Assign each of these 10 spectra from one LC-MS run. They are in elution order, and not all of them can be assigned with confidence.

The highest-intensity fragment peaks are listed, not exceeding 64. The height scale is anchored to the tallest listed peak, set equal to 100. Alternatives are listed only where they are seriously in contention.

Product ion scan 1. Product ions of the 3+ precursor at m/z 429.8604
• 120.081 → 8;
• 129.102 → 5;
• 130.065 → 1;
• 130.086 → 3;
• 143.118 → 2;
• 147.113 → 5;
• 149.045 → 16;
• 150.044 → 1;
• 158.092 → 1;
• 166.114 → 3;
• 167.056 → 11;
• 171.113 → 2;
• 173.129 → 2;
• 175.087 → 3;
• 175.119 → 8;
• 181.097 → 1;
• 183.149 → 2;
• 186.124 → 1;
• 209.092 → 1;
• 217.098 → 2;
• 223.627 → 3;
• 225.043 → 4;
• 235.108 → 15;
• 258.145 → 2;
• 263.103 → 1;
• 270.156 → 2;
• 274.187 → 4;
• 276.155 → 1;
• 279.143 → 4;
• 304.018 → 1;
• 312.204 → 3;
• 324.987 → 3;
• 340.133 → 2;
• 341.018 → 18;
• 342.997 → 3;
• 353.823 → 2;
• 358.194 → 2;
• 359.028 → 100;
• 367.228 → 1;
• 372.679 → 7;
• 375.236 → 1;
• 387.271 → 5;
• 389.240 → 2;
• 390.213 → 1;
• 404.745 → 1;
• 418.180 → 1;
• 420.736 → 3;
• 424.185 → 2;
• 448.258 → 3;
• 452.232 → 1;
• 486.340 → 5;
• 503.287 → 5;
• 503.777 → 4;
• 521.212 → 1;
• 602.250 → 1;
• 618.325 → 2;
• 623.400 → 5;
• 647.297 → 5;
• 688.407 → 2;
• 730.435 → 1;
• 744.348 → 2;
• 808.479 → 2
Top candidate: unassigned

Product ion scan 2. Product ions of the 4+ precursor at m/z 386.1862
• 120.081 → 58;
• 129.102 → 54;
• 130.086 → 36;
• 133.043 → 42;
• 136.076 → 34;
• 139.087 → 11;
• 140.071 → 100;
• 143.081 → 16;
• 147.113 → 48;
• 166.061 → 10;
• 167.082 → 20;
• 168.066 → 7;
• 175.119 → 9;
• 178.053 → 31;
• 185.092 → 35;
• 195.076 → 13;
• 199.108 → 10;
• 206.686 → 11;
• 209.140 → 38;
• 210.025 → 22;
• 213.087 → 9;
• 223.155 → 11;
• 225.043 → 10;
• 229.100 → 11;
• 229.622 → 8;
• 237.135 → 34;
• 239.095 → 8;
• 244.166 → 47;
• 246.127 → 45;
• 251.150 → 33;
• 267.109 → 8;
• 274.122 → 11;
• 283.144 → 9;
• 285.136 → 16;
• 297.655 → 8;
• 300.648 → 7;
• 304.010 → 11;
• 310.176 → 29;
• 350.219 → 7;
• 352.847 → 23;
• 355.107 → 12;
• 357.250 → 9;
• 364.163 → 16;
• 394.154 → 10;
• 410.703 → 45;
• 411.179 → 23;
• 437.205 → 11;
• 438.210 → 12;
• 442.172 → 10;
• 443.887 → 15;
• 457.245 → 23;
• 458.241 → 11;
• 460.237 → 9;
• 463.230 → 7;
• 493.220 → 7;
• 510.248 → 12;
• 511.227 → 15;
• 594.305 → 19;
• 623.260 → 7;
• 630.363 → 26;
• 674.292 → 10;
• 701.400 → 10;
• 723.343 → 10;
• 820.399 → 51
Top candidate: ET(-18.01)C(+57.02)LHVPEHFYK
Certainty: tentative, 50%
Runners-up: E(-18.01)TC(+57.02)LHVPEHFYK (tentative, 40%)
Same sequence; the site is what is uncertain.
Peaks accounted for (top candidate): imm F (120.081), y1-H2O (129.102), y1-NH3 (130.086), imm C(cam) (133.043), imm Y (136.076), y1 (147.113), a2 (185.092), b2-H2O (195.076), b2 (213.087), y4^2 (297.655), y2 (310.176), int(LHV) (350.219), y8^3 (352.847), b3-H2O (355.107), int(PEH) (364.163), y6^2 (410.703), int(C(+57.02)LH) (411.179), y10^3 (443.887), y3 (457.245), y7^2 (460.237), int(HVPE) (463.230), int(C(+57.02)LHV) (510.248), int(PEHF) (511.227), y4 (594.305), b5 (623.260), int(PEHFY) (674.292), y5 (723.343), y6 (820.399)

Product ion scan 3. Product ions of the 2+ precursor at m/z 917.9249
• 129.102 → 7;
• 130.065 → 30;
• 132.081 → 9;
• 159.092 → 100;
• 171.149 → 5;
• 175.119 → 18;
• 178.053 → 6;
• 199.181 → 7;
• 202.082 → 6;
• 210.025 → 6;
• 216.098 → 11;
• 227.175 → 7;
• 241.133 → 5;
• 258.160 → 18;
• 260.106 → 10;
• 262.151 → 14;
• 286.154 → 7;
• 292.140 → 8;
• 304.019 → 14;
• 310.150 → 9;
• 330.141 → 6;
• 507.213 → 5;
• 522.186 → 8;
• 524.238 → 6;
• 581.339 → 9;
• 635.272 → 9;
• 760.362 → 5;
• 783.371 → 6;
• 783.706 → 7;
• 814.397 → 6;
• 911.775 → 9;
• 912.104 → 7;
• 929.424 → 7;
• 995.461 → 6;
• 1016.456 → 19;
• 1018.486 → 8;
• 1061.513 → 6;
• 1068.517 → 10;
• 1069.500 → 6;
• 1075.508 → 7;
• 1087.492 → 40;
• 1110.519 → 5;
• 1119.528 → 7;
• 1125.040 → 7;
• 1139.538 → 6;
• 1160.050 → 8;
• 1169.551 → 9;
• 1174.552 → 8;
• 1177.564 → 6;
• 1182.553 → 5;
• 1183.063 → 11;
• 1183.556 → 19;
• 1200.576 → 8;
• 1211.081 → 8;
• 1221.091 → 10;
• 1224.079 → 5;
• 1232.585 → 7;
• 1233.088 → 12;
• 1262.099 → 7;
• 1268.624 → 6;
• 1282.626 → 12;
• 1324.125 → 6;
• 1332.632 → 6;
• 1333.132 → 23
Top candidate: ILC(+47.98)EQIASDTC(+57.02)HLQR
Certainty: fairly confident, 85%
Runners-up: none
Formula: C73H123N23O28S2; Theoretical neutral mass: 1833.8349 Da; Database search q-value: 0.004
Peaks accounted for: y1 (175.119), a2 (199.181), b2 (227.175), b4 (507.213), int(LC(+47.98)EQ) (522.186), b5 (635.272), y6 (814.397), y7 (929.424), y8 (1016.456), y9 (1087.492), y10-NH3 (1183.556), y10 (1200.576)

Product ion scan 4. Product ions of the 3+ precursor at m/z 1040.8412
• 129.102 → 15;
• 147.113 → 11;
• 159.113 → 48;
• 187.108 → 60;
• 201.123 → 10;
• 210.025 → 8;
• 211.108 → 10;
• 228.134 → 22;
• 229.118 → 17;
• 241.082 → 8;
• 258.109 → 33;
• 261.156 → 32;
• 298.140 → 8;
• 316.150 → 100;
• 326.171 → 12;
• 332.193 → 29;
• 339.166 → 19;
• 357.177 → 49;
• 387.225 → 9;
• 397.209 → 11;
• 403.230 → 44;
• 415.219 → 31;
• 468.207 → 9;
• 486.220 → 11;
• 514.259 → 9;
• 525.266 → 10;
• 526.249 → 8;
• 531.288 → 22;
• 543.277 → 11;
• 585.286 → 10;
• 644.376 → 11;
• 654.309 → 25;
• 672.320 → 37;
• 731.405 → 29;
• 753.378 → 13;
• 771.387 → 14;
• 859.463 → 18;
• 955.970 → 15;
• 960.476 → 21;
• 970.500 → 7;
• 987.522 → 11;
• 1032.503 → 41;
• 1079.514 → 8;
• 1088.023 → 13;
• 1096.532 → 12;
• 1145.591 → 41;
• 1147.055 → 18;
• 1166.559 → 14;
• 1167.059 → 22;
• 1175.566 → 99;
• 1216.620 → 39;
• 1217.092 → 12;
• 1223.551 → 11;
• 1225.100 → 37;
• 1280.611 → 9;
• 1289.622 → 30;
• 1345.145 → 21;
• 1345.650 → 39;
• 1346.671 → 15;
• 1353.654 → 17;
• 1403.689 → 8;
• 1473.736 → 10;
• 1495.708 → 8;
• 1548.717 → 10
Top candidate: SVEVQEVGTQGSPVEVQEAGTQQSLQAANK and a sodium ion in place of a proton (+21.982 Da), position not fixed by the fragments
Certainty: fairly confident, 90%
Runners-up: none
Peaks accounted for: y1-H2O (129.102), y1 (147.113), a2 (159.113), b2 (187.108), int(SL) (201.123), int(VE-H2O) (211.108), int(VQ) (228.134), int(VE) (229.118), int(QE) (258.109), y2 (261.156), b3-H2O (298.140), b3 (316.150), y3 (332.193), int(EVQ-H2O) (339.166), int(EVQ) (357.177), a4 (387.225), b4-H2O (397.209), y4 (403.230), b4 (415.219), int(EVQE) (486.220), y5-NH3 (514.259), b5-H2O (525.266), b5-NH3 (526.249), y5 (531.288), b5 (543.277), y6 (644.376), b6-H2O (654.309), b6 (672.320), y7 (731.405), b7-H2O (753.378), b7 (771.387), y8 (859.463), y18^2 (960.476), y9-NH3 (970.500), y9 (987.522), y20^2 (1032.503), y21-NH3^2 (1088.023), y21^2 (1096.532), y11 (1145.591), y22^2 (1147.055), y23-H2O^2 (1166.559), y23-NH3^2 (1167.059), y23^2 (1175.566), y12 (1216.620), y24^2 (1225.100), b13-H2O (1280.611), y25^2 (1289.622), y26-NH3^2 (1345.145), y26-NH3^2 M+1 (1345.650), y26^2 (1353.654), y14 (1473.736), b15 (1548.717)

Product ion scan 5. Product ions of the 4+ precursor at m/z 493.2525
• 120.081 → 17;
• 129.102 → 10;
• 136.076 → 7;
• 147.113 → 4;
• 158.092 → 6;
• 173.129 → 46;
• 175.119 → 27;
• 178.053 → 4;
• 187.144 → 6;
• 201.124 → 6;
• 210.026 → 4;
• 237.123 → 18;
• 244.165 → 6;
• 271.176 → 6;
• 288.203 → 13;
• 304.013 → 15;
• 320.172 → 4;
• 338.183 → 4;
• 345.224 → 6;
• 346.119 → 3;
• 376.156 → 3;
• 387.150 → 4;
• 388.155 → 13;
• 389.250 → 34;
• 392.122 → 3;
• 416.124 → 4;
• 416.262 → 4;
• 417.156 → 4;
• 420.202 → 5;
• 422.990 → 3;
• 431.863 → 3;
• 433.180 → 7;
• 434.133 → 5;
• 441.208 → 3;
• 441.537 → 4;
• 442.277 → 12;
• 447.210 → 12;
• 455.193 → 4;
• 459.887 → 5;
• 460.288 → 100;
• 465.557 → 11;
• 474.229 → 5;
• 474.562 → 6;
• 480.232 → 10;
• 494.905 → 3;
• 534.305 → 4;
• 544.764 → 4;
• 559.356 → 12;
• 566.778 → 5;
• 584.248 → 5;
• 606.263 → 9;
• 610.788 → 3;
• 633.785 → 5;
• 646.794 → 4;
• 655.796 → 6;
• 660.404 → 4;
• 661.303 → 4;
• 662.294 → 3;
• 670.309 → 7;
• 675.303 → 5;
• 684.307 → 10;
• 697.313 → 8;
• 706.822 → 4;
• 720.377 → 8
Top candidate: SLHTLFGDKLC(+57.02)TVATLR with a calcium ion in place of two protons (+37.947 Da); the site is not settled
Certainty: fairly confident, 90%
Runners-up: none
Peaks accounted for: imm F (120.081), y1-NH3 (158.092), a2 (173.129), y1 (175.119), b2 (201.124), y2-NH3 (271.176), y2 (288.203), b3-H2O (320.172), b3 (338.183), y3 (389.250), y4-H2O (442.277), b8^2 (455.193), y4 (460.288), b5-H2O (534.305), y5 (559.356), b10-H2O^2 (566.778), b11-H2O^2 (646.794), b11^2 (655.796), y6 (660.404), b12-H2O^2 (697.313)

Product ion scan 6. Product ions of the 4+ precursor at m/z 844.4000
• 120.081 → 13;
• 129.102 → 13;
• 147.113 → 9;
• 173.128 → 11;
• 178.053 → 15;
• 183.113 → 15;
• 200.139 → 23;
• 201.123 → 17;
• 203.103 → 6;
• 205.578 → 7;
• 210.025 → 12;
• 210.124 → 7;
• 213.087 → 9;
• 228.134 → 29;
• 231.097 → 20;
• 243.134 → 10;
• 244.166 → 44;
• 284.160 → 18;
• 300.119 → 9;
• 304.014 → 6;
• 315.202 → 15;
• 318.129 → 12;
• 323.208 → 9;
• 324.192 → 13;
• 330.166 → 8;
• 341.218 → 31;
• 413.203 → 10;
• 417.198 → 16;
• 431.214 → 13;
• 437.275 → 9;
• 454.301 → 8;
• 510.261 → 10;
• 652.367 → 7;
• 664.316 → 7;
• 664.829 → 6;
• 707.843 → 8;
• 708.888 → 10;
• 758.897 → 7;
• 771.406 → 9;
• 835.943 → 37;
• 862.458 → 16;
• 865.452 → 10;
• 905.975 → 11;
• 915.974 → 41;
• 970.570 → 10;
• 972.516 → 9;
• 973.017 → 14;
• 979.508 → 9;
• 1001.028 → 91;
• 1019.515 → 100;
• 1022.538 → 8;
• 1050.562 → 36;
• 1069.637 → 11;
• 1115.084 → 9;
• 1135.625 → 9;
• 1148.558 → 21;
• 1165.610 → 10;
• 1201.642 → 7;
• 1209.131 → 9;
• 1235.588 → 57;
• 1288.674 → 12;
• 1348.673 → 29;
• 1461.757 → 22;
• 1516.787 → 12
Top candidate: N(+0.98)GSETHTGNTGSEAAFSPSFSAVISTSEKETIK isolated at M+2
Certainty: tentative, 60%
Runners-up: NGSETHTGN(+0.98)TGSEAAFSPSFSAVISTSEKETIK isolated at M+2 (doubtful, 25%)
Peaks accounted for (top candidate): imm F (120.081), y1-H2O (129.102), y1 (147.113), y16^2 (862.458), y17^2 (905.975), y18^2 (979.508), y9 (1022.538), y20^2 (1050.562), y21^2 (1115.084), y10 (1135.625)

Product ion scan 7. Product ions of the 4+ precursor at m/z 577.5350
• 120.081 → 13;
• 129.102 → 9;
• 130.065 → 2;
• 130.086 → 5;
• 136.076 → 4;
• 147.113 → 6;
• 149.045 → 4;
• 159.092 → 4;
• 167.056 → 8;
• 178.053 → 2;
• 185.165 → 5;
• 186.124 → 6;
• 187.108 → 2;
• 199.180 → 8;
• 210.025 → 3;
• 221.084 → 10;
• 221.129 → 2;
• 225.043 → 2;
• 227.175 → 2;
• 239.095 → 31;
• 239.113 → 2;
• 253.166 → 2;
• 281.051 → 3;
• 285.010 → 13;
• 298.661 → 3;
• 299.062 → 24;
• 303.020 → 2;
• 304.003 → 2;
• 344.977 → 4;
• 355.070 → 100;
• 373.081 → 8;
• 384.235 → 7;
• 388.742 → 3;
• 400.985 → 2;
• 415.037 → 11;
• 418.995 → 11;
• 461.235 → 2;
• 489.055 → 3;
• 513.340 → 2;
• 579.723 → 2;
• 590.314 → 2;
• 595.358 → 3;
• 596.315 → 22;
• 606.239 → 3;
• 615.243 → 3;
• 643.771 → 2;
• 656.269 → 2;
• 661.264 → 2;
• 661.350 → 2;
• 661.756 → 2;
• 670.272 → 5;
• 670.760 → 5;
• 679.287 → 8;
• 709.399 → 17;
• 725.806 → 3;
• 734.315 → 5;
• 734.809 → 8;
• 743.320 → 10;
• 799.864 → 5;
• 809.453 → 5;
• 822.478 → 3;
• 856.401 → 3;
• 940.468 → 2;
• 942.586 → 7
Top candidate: LRNPDLIQAGYYSFGLANEK and a potassium ion in place of a proton (+37.956 Da), position not fixed by the fragments
Certainty: tentative, 40%
Runners-up: none
Peaks accounted for: imm F (120.081), y1-H2O (129.102), y1-NH3 (130.086), imm Y (136.076), y1 (147.113), y2-NH3^2 (149.045), b2-NH3 (253.166), b5^2 (298.661), b3 (384.235), b5 (596.315), y11^2 (643.771), y12^2 (679.287), b6 (709.399), y13-H2O^2 (734.315), y13-NH3^2 (734.809), y13^2 (743.320), y14^2 (799.864), b7 (822.478), y15^2 (856.401)

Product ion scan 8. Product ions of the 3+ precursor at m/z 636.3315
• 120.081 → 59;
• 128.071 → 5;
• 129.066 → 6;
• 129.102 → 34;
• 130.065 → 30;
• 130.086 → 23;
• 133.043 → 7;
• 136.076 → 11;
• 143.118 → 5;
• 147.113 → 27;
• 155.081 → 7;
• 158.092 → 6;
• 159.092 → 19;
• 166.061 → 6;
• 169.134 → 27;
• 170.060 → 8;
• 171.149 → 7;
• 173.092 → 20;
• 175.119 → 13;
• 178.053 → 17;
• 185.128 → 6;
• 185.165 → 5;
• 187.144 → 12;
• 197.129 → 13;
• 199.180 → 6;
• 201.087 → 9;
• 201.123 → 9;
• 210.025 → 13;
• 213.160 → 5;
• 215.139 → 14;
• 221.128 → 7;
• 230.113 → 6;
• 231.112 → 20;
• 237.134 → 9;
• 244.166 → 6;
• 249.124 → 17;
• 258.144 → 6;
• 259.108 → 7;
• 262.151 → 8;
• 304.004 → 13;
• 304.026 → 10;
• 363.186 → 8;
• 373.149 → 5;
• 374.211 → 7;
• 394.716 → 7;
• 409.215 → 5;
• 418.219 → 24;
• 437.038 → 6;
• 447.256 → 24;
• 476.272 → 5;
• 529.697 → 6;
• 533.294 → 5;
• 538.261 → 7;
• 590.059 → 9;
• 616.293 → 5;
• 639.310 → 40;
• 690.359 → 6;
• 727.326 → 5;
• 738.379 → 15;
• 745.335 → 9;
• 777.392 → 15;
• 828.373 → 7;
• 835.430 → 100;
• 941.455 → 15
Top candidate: LATQSN(+0.98)EITIPVTFESR
Certainty: fairly confident, 90%
Runners-up: LATQ(+0.98)SNEITIPVTFESR (doubtful, 10%)
Same sequence; the site is what is uncertain.
Formula: C83H135N21O30; Theoretical neutral mass: 1905.9684 Da
Peaks accounted for (top candidate): imm F (120.081), y1-NH3 (158.092), y1 (175.119), b2 (185.128), y2 (262.151), y7-H2O^2 (409.215), y7^2 (418.219), y4 (538.261), b6 (616.293), y5 (639.310), b7-H2O (727.326), y6 (738.379), b7 (745.335), y7 (835.430), b9-H2O (941.455)

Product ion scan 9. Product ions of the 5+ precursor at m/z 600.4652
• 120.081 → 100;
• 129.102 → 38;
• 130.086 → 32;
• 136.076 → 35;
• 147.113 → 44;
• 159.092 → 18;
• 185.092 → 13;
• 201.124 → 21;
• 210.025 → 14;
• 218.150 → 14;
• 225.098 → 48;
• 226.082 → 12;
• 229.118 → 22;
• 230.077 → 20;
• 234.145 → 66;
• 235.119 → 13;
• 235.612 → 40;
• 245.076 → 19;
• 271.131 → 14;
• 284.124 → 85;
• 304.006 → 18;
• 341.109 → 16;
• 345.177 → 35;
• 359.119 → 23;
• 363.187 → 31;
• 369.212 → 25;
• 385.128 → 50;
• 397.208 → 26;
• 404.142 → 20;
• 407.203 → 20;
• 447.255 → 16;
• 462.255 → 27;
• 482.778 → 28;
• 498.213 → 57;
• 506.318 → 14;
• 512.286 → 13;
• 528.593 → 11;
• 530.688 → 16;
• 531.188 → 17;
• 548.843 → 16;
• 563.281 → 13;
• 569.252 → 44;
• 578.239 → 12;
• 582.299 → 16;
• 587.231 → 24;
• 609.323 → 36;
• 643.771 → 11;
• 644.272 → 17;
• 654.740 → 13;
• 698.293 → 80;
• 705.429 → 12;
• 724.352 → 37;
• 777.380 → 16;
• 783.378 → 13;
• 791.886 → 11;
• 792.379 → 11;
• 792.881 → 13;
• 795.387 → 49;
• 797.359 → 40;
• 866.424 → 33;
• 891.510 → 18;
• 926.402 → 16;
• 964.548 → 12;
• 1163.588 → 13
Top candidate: SHC(+57.02)IAEVENDEMPADLPSLAADFVESK with an aluminium ion in place of three protons (+23.958 Da) (unlocalised)
Certainty: fairly confident, 90%
Runners-up: none
Peaks accounted for: imm F (120.081), y1-H2O (129.102), y1-NH3 (130.086), y1 (147.113), int(PS) (185.092), int(SL) (201.124), b2 (225.098), int(EV) (229.118), int(ND) (230.077), y2 (234.145), int(PAD) (284.124), int(END-H2O) (341.109), y3-H2O (345.177), int(END) (359.119), y3 (363.187), int(PSLA) (369.212), b3 (385.128), int(PADL) (397.208), y4 (462.255), b4 (498.213), b5 (569.252), b10^2 (578.239), y11^2 (582.299), y5 (609.323), b11^2 (654.740), b6 (698.293), y6 (724.352), y7-H2O (777.380), y7 (795.387), b7 (797.359), y8 (866.424), b8 (926.402), y11 (1163.588)

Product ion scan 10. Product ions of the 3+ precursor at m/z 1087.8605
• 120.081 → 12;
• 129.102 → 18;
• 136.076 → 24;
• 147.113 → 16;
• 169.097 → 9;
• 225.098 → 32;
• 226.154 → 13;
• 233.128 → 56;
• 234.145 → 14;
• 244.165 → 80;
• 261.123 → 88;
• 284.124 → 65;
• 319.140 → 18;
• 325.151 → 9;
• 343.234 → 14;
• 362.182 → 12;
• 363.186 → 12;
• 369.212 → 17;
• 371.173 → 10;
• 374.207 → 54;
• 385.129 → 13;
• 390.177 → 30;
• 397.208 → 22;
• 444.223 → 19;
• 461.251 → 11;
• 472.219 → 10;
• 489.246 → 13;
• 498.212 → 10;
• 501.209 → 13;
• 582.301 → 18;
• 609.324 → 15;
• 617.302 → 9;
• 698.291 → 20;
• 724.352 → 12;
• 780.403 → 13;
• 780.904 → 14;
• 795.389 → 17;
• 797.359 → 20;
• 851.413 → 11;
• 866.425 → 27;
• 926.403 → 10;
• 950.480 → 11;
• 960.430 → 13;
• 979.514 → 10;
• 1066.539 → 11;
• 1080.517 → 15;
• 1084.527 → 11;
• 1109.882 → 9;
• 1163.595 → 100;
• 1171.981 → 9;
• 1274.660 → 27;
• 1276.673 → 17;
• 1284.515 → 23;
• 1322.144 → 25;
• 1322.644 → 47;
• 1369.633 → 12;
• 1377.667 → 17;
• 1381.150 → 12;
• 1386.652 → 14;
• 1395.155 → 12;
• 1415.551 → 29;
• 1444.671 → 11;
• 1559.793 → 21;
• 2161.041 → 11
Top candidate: FGNAVQPIC(+57.02)LPDSDDKVEPGILC(+57.02)LSSGWGK isolated at M+2
Certainty: tentative, 45%
Runners-up: FGNAVQ(+0.98)PIC(+57.02)LPDSDDKVEPGILC(+57.02)LSSGWGK isolated at M+1 (doubtful, 10%)
The extra dalton could be deamidation or an isotope peak.
Peaks accounted for (top candidate): imm F (120.081), y1-H2O (129.102), y1 (147.113), b3 (319.140), a4 (362.182), b4 (390.177), a5 (461.251), b5-NH3 (472.219), b5 (489.246), b6 (617.302), y20^2 (1080.517), y12 (1274.660), y24^2 (1322.144), y24^2 M+1 (1322.644), y25-NH3^2 (1377.667)

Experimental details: Organism: Homo sapiens. Recorded for this sample: material: oocyte (single cell); time: metaphase II; treatment: in vivo maturation. Peptides were generated by digestion with trypsin. How were the spectra acquired? On Q Exactive HF, using HCD.